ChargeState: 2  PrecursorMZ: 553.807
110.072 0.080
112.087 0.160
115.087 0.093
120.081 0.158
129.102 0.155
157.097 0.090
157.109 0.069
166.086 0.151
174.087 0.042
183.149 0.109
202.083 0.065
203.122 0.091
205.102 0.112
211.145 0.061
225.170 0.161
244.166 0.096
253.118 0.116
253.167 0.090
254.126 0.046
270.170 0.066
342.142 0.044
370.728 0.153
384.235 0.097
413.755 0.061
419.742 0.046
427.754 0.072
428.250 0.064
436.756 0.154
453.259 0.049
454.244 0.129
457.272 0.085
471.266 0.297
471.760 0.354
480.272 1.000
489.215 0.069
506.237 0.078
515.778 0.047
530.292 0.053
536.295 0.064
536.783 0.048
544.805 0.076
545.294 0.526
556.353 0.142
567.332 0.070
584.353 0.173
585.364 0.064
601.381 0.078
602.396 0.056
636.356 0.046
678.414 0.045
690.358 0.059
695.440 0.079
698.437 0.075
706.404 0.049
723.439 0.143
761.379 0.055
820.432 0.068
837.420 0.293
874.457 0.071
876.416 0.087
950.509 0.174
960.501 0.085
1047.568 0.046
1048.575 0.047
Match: RLNSIRNSF
Estimated probability: 99%
Next best: none in contention
Modifications: none
Matched intensity: 43%
Bonds covered: 8 of 8
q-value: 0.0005
Organism: Homo sapiens
Observed mass: 1105.599 Da
Order not shown by the fragments: none
Ion assignments:
545.294: prec-NH3++
471.266: b4+
837.420: y7+
950.509: y8+
584.353: b5+
112.087: imm(R-NH3)
120.081: imm(F)
370.728: b6++
166.086: y1+
723.439: b6-NH3+
556.353: a5+
454.244: b4-NH3+
253.118: y2+
384.235: b3+
253.167: b2-NH3+
506.237: y4-NH3+
544.805: prec-H2O++
427.754: b7++
567.332: b5-NH3+
428.250: int LNSI
453.259: b4-H2O+
636.356: y5+

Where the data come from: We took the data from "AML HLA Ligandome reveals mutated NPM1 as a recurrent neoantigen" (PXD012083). The biological material was derived from Homo sapiens. Digestion enzyme: none used. Fragmentation method: HCD.